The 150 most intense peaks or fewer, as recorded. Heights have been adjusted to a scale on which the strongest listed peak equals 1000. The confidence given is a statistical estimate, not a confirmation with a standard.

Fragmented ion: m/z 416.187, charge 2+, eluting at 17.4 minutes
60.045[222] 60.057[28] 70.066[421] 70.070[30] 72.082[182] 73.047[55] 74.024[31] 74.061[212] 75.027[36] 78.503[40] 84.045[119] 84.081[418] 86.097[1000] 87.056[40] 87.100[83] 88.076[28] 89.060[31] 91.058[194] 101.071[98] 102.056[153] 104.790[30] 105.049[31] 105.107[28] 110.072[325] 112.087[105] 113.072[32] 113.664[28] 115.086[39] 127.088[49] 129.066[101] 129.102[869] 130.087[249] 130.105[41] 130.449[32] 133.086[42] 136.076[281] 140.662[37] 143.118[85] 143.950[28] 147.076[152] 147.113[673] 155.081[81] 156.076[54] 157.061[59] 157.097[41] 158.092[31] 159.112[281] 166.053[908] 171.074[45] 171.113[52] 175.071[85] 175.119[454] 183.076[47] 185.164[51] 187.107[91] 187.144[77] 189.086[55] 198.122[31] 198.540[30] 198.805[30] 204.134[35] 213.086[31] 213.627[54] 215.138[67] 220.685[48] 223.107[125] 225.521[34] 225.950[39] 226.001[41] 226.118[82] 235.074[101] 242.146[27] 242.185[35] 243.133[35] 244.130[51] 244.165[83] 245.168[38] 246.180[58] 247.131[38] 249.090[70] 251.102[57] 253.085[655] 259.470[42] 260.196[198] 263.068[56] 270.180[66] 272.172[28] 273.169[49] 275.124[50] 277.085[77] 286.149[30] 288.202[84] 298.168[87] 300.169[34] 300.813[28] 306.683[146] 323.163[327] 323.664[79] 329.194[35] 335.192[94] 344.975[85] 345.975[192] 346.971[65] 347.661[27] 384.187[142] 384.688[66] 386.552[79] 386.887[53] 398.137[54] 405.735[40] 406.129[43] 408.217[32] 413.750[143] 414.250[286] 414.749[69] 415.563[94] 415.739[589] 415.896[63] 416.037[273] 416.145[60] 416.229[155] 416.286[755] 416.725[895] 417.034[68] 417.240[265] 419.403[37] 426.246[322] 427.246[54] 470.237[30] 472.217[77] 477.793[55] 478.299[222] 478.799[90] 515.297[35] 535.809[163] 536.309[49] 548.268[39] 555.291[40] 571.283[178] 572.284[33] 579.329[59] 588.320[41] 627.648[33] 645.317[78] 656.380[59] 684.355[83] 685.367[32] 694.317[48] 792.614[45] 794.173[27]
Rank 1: M(ox)EEPGPR
P(correct): 0.90
Modified residues: oxidation on M1
Molecular formula: C33H54N10O13S
Explained intensity: 12%
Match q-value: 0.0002
Source protein: MRN complex-interacting protein (MRNIP, Q6NTE8)
Protein positions: 135-141
Protein's organism: Homo sapiens
Residues the ladder does not order: M1-E2
Labelled peaks: 70.066 immonium P | 84.045 immonium E-H2O | 102.056 immonium E | 112.087 immonium R-NH3 | 158.092 y1-NH3 | 175.119 y1 | 213.086 b2-CH4SO | 213.627 y4++ | 249.090 a2 | 272.172 y2 | 277.085 b2 | 329.194 y3 | 384.187 precursor-CH4SO++ | 384.688 precursor-CH4SO++ iso1 | 406.129 b3 | 426.246 y4 | 427.246 y4 iso1 | 555.291 y5

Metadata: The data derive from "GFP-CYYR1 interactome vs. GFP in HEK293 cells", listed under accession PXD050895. The sample under study is from Homo sapiens. The sample: strain: HEK293; material: cell lysate; extract: GFP-Trap affinity pull-down. Protease used: trypsin. Spectra were acquired by HCD fragmentation; the instrument was Q Exactive HF-X.